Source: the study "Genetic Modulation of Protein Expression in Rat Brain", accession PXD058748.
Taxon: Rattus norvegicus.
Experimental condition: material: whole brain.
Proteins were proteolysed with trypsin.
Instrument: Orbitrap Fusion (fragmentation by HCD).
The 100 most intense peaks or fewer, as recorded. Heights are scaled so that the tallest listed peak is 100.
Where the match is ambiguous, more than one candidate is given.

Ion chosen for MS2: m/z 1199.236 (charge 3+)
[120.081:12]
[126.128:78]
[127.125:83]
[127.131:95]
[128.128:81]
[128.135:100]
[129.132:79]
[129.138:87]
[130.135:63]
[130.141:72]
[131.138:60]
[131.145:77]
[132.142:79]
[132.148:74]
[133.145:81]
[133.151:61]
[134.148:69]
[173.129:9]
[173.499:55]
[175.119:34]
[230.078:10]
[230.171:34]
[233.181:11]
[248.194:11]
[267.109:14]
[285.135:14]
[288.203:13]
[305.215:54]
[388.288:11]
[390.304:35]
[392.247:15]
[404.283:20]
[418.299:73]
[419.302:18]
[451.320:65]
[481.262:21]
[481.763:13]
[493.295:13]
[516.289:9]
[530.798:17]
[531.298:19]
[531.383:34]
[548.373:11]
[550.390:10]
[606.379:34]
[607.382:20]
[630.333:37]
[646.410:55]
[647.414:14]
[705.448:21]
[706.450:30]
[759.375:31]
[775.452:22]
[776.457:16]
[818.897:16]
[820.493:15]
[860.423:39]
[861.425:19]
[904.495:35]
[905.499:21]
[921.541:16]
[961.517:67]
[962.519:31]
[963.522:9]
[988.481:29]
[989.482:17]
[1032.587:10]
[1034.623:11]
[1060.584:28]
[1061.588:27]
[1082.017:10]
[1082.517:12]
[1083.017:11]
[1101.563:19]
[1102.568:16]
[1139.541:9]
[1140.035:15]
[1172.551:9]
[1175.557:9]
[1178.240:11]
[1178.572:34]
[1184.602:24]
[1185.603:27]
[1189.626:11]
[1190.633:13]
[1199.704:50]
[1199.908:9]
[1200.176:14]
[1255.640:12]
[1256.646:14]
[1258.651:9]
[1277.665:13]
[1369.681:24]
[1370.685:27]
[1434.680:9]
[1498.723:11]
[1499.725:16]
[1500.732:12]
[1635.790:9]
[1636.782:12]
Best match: [+304.2071]-IIDEEGVESINDMFHENAM[+15.9949]LQTENNNLR
P(correct): 95%
Alternative assignments: none
Molecular formula: C144[13C]7H240N40[15N]2O55S2
Bonds covered: 17 of 27
Observed mass: 3594.686 Da
Peak labels:
y1+	175.119
y2+	288.203
y4+	516.289
y5+	630.333
y6+	759.375
y7+	860.423
y8+	988.481
y9+	1101.563
b1+	418.299
b2+	531.383
b3+	646.410
b4+	775.452
b5+	904.495
b6+	961.517
b7+	1060.584
b8+	1189.626
b16++	1082.017
y10-CH4SO+	1184.602
y11-CH4SO+	1255.640
y12-CH4SO+	1369.681
y13-CH4SO+	1498.723
y14-CH4SO+	1635.790
b9-H2O+	1258.651
a1+	390.304
a7+	1032.587
immonium F	120.081
intact tag	305.215
reporter	126.128
reporter	127.125
reporter	127.131
reporter	128.128
reporter	128.135
reporter	129.132
reporter	129.138
reporter	130.135
reporter	130.141
reporter	131.138
reporter	131.145
reporter	132.142
reporter	132.148
reporter	133.145
reporter	133.151
reporter	134.148
b1+ M+1	419.302
b3+ M+1	647.414
b4+ M+1	776.457
y7+ M+1	861.425
b5+ M+1	905.499
b6+ M+1	962.519
b6+ M+2	963.522
y8+ M+1	989.482
b7+ M+1	1061.588
b16++ M+1	1082.517
b16++ M+2	1083.017
y9+ M+1	1102.568
y10-CH4SO+ M+1	1185.603
b8+ M+1	1190.633
y11-CH4SO+ M+1	1256.646
y12-CH4SO+ M+1	1370.685
y13-CH4SO+ M+1	1499.725
y13-CH4SO+ M+2	1500.732
y14-CH4SO+ M+1	1636.782